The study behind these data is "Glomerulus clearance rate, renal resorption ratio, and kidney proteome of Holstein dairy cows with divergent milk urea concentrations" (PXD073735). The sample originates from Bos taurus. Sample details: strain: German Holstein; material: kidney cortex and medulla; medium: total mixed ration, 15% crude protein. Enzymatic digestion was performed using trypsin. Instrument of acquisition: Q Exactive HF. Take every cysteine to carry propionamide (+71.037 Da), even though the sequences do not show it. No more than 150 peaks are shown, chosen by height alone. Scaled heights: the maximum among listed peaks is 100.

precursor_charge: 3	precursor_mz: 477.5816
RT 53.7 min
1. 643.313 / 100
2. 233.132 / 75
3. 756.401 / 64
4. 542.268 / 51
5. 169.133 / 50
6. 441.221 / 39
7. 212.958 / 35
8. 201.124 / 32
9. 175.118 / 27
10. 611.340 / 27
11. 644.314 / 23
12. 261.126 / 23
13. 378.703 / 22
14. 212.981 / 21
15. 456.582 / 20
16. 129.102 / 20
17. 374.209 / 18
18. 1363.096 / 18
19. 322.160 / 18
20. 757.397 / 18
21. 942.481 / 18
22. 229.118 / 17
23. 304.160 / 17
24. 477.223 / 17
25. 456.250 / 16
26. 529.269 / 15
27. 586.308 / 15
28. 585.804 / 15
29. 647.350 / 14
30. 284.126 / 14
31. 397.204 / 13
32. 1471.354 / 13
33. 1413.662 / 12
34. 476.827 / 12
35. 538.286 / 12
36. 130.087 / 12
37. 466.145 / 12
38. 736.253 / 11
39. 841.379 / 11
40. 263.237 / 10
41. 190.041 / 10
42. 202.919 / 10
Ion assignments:
mz,ion
175.12,y1 +R
304.16,y2 +E
441.22,y3 +H
542.27,y4 +T
643.31,y5 +T
322.16,y5 2+
756.40,y6 +L
378.70,y6 2+
529.27,y9 2+ +DSV
585.80,y10 2+ +L
261.13,b2 +M[+15.9949]L
374.21,b3 +L
611.34,b6-CH4SO
233.13,a2
456.25,precursor-CH4SO 3+
201.12,int. LD-CO
229.12,int. LD
456.58,precursor-CH4SO 3+ isotope
586.31,y10 2+ isotope
644.31,y5 isotope
Putative peptide: M[+15.9949]LLDSVLTTHER [confident, 99%]
PTMs: oxidation on M1; Formula: C60H103N17O21S; Theoretical neutral mass: 1429.7235 Da; Mass error: -0.4 ppm; Explained intensity: 64%; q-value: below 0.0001; Measured neutral mass: 1429.723 Da; Stretches of unproven order: M1-L2, D4-V6